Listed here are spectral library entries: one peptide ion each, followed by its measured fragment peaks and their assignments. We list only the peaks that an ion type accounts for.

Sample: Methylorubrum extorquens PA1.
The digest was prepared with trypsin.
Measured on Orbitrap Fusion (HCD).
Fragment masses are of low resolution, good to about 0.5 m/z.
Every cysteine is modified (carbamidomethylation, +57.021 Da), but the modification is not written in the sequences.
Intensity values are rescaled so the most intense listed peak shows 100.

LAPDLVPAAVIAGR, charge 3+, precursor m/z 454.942
157.1 31 a2 or y1-H2O
175.1 18 y1
185.2 30 b2
232.0 20 y2
258.3 8 y5 2+
286.1 8 y3-NH3
303.2 53 y3
377.7 41 y8 2+
397.3 34 b4
398.4 7 b4 isotope
416.2 100 y4
417.3 12 y4 isotope
425.2 28 b9 2+
482.3 7 a5
510.2 13 b5
515.3 47 y5
516.3 13 y5 isotope
586.4 59 y6
587.4 15 y6 isotope
609.3 15 b6
610.4 7 b6 isotope
657.4 30 y7
658.5 11 y7 isotope
754.6 76 y8
755.5 25 y8 isotope
Conf.: 0.99

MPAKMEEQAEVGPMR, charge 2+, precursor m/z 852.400
300.2 61 b3
428.2 36 b4
460.2 24 y4
541.3 36 b5-H2O or y5-H2O
559.3 34 y5 or b5
688.6 42 y6 or b6
759.6 38 y7
787.3 100 y14 2+
817.4 35 b7
843.6 28 precursor-H2O 2+
1016.6 61 y9
1145.6 68 y10
1146.7 25 y10 isotope
1276.6 47 y11
1277.7 40 y11 isotope
1404.8 28 y12
Conf.: 0.99

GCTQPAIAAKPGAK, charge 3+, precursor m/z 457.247
129.1 19 y1-H2O
147.1 10 y1
190.0 10 a2
201.1 19 y2-NH3
218.1 21 b2 or y2
301.1 7 b3-H2O
321.8 14 y7 2+
372.2 45 y4
373.3 16 y4 isotope
378.3 18 y8 2+
435.7 9 b9 2+
462.2 100 y10 2+
500.3 13 y5
571.4 24 y6
572.3 5 y6 isotope
642.4 51 y7
643.4 13 y7 isotope
755.6 25 y8
756.6 6 y8 isotope
826.6 19 y9
923.6 42 y10
924.6 16 y10 isotope
Conf.: 0.99

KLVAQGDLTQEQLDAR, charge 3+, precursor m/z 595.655
175.1 11 y1
246.1 80 y2
292.8 8 y5-H2O 2+
299.3 9 b6 2+
356.9 8 b7 2+
413.4 15 b8 2+
454.9 20 b9-H2O 2+
463.8 8 b9 2+
474.3 41 y4
475.3 8 y4 isotope
592.5 14 b11 2+
602.3 79 y5
712.5 41 b7
713.3 18 b7 isotope
731.5 100 y6
732.5 15 y6 isotope
825.5 59 b8
826.5 14 b8 isotope
859.5 35 y7
908.6 11 b9-H2O
1056.5 13 y9-NH3
Conf.: 0.99